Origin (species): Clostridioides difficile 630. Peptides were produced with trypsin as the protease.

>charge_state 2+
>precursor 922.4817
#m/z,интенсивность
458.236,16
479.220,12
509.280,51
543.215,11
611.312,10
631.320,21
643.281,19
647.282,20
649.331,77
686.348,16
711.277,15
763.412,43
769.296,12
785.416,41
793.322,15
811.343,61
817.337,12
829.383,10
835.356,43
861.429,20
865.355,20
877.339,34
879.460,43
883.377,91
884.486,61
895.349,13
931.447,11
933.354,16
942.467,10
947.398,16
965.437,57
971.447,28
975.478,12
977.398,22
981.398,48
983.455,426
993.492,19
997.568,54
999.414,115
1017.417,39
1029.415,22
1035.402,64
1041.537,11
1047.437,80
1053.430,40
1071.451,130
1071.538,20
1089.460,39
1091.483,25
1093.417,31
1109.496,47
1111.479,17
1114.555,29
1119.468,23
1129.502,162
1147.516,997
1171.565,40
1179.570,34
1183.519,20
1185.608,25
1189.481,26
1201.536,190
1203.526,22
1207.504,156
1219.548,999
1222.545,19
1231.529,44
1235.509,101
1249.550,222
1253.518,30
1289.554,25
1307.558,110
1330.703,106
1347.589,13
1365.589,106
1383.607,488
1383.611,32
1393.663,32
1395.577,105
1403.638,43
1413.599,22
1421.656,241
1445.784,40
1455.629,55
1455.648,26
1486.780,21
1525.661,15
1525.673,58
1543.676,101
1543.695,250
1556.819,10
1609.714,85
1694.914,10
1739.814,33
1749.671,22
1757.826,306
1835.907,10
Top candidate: GTAQGVDAFIVVVEPGER
How sure: 90%
Runners-up: none found
Mods: none
Theoretical neutral mass: 1842.9476 Da
Mass error: +0.7 ppm
Intensity explained: 5%
Bond coverage: 7 of 17
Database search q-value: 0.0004
Protein: Bifunctional carbon monoxide dehydrogenase/acetyl-CoA synthase, accessory protein (CD630_07170, Q189R3)
Location: 153-170
Neutral mass: 1842.949 Da
Order taken from the database: G1-Q4, G5-V6, D7-F9, V13-E14, P15-R18
Fragment assignments:
m/z 458.24: y4
m/z 686.35: y6
m/z 785.42: y7
m/z 829.38: b9-18
m/z 884.49: y8
m/z 942.47: b10-18
m/z 997.57: y9
m/z 1041.54: b11-18
m/z 1330.70: y12
m/z 1486.78: y14